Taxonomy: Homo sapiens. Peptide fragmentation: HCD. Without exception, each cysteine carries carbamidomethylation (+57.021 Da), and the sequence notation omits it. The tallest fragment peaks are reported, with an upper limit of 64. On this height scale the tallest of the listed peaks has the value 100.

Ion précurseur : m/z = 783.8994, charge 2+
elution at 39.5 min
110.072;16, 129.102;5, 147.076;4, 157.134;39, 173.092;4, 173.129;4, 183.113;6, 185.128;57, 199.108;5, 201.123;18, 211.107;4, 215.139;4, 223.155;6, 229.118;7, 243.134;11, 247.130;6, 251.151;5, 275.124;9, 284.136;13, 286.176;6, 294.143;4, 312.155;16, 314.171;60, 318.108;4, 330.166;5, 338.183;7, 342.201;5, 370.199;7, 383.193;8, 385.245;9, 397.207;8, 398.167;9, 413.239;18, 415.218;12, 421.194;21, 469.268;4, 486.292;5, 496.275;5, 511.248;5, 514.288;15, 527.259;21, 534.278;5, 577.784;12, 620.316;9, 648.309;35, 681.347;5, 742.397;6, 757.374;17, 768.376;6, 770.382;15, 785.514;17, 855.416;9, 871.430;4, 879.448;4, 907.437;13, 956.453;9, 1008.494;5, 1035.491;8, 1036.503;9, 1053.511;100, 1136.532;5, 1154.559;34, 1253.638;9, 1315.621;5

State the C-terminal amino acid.
Glutamine (Q).

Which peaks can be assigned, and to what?
H immonium = 110.072, y1+ = 147.076, a2+ = 157.134, internal VT-CO = 173.129, internal VT-H2O = 183.113, b2+ = 185.128, internal TP = 199.108, internal VT = 201.123, internal EV-H2O = 211.107, internal LE-CO = 215.139, internal LH-CO = 223.155, internal EV = 229.118, internal LE = 243.134, internal HH-CO = 247.130, internal LH = 251.151, internal HH = 275.124, y2+ = 284.136, a3+ = 286.176, internal EVT-H2O = 312.155, b3+ = 314.171, internal EVT = 330.166, internal LEV = 342.201, a4+ = 385.245, b4+ = 413.239, y3+ = 421.194, a5+ = 486.292, b5-H2O+ = 496.275, b5+ = 514.288, y9++ = 527.259, y4+ = 534.278, y10++ = 577.784, y5+ = 681.347, y6+ = 768.376, y7+ = 855.416, y8+ = 956.453, y9-H2O+ = 1035.491, y9-H2O+ isotope = 1036.503, y9+ = 1053.511, y10+ = 1154.559, y11+ = 1253.638

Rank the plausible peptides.
ALEVTPTSSFLHHQ (prob. 99%)

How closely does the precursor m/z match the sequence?
Theoretical m/z 783.8992; mass error +0.3 ppm.